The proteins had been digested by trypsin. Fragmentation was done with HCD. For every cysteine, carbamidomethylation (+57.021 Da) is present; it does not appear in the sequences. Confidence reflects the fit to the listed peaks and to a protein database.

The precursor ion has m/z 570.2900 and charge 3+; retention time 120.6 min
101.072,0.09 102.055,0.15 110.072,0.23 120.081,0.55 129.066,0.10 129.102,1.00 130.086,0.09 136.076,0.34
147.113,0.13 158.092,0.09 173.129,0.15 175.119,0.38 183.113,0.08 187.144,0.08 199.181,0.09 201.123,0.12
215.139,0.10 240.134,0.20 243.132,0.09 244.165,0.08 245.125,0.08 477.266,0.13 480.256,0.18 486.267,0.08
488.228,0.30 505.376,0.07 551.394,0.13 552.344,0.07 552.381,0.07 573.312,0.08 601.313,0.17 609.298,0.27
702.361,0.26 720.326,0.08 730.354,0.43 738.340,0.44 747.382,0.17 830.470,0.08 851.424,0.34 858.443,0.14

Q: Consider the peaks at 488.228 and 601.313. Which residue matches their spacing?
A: The observed gap, 113.085, agrees with the residue mass of leucine or isoleucine (L/I), 113.084.

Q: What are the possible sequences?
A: RMAELEKLEEAFSR - 0.90

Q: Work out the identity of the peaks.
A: 102.055 imm. E | 120.081 imm. F | 158.092 y1-NH3 | 175.119 y1 | 215.139 int EL-CO | 243.132 int EL | 245.125 y2-NH3 | 477.266 b8-H2O++ | 480.256 y4 | 486.267 b8++ | 488.228 b4 | 601.313 b5 | 609.298 y5 | 702.361 y12-H2O++ | 720.326 y6-H2O | 730.354 b6 | 738.340 y6 | 851.424 y7 | 858.443 b7